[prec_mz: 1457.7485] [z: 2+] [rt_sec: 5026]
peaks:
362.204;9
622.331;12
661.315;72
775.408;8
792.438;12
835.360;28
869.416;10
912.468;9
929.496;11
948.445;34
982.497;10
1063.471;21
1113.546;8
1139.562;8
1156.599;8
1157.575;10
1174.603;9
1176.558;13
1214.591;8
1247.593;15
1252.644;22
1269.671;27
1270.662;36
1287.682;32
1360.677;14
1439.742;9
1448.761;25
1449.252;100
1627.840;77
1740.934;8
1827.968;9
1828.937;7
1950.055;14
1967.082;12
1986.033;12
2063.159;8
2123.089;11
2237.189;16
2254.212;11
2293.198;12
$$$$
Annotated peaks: 362.204 -> y3 +TNK, 661.315 -> y6 +PSD, 835.360 -> y7 +C(pam), 948.445 -> y8 +L, 1063.471 -> y9 +D, 1176.558 -> y10 +L, 1247.593 -> y11 +A, 1360.677 -> y12 +L, 1627.840 -> y15 +PGI, 1740.934 -> y16 +I, 1827.968 -> y17 +S, 1986.033 -> y19 +SA, 2123.089 -> y20 +H, 2293.198 -> y22 +GL, 622.331 -> b6, 792.438 -> b8 +GL, 929.496 -> b9 +H, 1174.603 -> b12 +SAS, 1287.682 -> b13 +I, 1967.082 -> b20, 2254.212 -> b22 +LC(pam), 775.408 -> b8-NH3, 912.468 -> b9-NH3, 1156.599 -> b12-H2O, 1157.575 -> b12-NH3, 1269.671 -> b13-H2O, 1270.662 -> b13-NH3, 1950.055 -> b20-NH3, 2063.159 -> b21-NH3, 2237.189 -> b22-NH3, 1448.761 -> p-H2O++, 1449.252 -> p-NH3++
Assignment: QVASHVGLHSASIPGILALDLC(pam)PSDTNK
Certainty: 0.90
Mods: propionamide on C22
Formula: C126H208N36O41S
Theoretical neutral mass: 2913.5018 Da
Error: -6.7 ppm
Species: Homo sapiens
Observed mass: 2913.482 Da
Stretches of unproven order: Q1-V6, G7-L8, S10-A11, P14-I16, P23-D25, T26-K28

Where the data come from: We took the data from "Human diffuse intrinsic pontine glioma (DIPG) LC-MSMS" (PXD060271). The material is from Homo sapiens. Sample conditions: material: cells; extract: anti-Flag immunoprecipitation. Protease used: trypsin. Acquisition details: instrument Q Exactive HF, fragmentation HCD.